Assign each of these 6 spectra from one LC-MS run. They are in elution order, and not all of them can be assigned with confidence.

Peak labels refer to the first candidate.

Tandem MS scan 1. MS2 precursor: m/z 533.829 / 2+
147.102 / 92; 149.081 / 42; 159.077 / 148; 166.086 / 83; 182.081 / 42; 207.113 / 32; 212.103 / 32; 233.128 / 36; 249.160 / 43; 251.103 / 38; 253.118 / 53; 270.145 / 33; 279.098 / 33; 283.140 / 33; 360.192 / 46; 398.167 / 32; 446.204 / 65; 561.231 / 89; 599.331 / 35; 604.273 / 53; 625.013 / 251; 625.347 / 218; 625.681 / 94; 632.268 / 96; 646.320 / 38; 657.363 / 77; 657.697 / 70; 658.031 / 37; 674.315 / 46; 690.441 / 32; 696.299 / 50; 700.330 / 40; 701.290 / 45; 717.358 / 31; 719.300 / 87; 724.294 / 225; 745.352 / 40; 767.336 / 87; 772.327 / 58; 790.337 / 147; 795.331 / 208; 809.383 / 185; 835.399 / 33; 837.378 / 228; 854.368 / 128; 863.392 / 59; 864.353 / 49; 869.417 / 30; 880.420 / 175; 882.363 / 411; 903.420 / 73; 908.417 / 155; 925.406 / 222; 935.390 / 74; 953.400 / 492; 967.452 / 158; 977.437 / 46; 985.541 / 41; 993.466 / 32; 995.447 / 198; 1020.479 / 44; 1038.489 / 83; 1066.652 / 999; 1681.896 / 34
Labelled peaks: no ion series assigned
Hits: no reliable match

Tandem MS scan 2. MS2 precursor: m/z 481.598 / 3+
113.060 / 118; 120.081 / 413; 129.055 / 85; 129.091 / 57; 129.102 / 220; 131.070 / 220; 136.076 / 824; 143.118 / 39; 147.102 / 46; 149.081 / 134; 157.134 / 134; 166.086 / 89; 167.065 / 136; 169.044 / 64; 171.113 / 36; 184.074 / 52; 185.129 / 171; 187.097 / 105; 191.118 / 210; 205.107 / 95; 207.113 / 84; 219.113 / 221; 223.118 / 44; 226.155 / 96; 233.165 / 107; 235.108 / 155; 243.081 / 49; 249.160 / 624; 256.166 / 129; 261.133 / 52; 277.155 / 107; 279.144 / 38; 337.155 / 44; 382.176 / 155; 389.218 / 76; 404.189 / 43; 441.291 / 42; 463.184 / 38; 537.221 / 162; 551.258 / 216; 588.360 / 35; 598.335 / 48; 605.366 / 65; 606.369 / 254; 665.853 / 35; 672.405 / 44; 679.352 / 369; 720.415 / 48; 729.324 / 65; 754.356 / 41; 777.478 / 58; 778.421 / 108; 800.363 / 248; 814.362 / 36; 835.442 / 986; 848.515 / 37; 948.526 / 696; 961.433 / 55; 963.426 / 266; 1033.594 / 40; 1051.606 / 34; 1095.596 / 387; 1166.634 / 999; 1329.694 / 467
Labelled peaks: 404.189 [y3]; 551.258 [y4]; 679.352 [y5]; 778.421 [y6]; 835.442 [y7]; 948.526 [y8]; 1095.596 [y9]; 1166.634 [y10]; 1329.694 [y11]; 277.155 [b2]; 249.160 [a2]; 143.118 [internal-IG-28]; 171.113 [internal-IG]; 191.118 [internal-AF-28]; 207.113 [internal-YA-28]; 219.113 [internal-AF]; 235.108 [internal-YA]; 382.176 [internal-YAF]; 389.218 [internal-AFIG]; 120.081 [Imm-F]; 136.076 [Imm-Y]
Hits:
1. LYAFIGVKFRND, 0.99

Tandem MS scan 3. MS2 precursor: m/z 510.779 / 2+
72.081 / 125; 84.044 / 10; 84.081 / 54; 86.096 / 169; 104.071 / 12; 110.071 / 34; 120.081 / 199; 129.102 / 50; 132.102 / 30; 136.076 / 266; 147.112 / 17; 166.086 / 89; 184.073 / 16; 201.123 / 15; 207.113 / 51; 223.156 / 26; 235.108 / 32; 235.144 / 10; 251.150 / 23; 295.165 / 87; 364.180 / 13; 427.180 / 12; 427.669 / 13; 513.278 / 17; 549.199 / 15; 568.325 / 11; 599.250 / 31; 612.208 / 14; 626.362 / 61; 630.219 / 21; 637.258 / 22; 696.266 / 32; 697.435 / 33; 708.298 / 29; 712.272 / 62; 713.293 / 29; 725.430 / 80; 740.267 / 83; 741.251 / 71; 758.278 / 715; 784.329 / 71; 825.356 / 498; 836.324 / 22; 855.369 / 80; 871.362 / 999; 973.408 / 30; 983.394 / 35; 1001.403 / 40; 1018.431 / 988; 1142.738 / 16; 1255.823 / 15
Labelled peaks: no ion series assigned
Hits: unidentified

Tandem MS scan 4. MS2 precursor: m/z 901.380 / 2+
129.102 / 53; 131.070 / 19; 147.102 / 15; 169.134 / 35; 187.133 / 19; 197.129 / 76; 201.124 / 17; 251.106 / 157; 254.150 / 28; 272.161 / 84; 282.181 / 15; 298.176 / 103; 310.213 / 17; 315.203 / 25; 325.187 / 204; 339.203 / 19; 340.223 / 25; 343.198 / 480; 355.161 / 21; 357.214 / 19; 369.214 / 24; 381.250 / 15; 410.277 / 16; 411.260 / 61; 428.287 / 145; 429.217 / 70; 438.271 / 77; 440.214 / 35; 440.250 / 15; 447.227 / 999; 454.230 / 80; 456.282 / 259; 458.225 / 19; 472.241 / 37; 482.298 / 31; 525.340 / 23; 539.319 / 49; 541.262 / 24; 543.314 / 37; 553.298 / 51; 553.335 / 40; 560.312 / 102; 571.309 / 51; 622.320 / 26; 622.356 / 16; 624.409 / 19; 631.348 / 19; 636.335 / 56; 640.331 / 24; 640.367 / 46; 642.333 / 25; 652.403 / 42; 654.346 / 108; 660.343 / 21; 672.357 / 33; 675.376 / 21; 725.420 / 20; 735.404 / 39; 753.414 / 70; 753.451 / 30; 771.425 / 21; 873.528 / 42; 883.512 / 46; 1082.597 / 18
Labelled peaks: no ion series assigned
Hits: unassigned

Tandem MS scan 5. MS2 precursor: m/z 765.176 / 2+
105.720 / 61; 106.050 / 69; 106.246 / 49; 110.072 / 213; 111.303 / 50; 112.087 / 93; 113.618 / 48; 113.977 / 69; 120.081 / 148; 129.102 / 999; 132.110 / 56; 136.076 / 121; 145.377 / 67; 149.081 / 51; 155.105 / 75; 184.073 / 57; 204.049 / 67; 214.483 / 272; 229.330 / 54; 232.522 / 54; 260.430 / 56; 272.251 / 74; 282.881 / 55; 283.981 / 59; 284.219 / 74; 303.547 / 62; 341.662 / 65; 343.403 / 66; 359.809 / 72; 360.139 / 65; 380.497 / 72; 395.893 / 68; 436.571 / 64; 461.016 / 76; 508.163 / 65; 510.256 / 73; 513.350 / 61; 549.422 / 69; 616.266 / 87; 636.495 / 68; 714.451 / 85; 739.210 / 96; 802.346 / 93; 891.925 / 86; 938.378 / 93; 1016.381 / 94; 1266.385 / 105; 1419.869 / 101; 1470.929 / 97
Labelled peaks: no ion series assigned
Hits: no reliable match

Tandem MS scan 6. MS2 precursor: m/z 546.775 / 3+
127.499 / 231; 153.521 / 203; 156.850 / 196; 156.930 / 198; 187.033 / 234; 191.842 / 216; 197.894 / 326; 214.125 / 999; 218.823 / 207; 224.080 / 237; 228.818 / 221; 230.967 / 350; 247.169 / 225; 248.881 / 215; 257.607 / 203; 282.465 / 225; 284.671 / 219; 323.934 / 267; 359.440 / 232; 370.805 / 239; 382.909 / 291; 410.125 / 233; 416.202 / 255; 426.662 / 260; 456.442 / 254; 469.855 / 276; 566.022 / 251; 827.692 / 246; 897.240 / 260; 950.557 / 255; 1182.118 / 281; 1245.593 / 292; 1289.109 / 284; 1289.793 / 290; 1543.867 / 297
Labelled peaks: no ion series assigned
Hits: no reliable match

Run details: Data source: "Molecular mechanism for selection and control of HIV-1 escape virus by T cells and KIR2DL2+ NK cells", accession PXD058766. Species listed for the study: Homo sapiens and Human immunodeficiency virus 1. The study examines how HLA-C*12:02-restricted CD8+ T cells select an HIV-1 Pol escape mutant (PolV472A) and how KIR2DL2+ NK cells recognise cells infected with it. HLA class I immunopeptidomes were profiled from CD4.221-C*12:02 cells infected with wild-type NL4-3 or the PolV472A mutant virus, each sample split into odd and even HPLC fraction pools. Protease treatment was omitted before the peptides were measured. Note that the instrument was Q Exactive HF.